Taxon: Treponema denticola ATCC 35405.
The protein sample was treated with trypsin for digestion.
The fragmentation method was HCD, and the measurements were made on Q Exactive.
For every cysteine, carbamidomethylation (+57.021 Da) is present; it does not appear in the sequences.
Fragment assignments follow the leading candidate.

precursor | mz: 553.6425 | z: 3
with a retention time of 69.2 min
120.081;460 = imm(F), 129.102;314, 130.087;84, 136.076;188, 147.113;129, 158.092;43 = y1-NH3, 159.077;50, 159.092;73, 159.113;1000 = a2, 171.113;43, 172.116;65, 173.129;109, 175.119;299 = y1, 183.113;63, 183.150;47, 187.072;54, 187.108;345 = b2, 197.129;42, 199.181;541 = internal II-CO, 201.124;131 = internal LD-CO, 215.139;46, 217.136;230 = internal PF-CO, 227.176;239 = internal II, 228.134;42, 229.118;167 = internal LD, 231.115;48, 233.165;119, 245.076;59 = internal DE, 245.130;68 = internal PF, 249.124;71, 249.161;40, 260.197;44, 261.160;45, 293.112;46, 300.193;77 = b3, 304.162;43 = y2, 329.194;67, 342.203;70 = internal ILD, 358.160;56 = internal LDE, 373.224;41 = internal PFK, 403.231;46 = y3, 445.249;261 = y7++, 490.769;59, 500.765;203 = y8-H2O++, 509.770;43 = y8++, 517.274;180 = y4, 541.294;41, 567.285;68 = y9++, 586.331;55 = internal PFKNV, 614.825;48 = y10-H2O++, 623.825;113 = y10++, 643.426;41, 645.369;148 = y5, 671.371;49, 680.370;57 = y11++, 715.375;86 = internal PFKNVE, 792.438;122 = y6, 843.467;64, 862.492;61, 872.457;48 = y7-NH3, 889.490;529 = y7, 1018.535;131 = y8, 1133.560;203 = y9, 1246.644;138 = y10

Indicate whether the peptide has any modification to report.
No, nothing to report.

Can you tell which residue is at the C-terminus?
R (arginine).

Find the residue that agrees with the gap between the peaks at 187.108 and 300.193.
The interval measures 113.085 and matches leucine or isoleucine (L/I), residue mass 113.084.

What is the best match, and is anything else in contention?
SVIILDEPFKNVER - 99%

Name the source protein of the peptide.
ABC transporter, ATP-binding/permease protein (TDE_0372, Q73QS1), residues 465 to 478.

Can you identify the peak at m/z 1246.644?
The ion at m/z 1246.644 is y10, corresponding to the last 10 residues (LDEPFKNVER), charge 1+.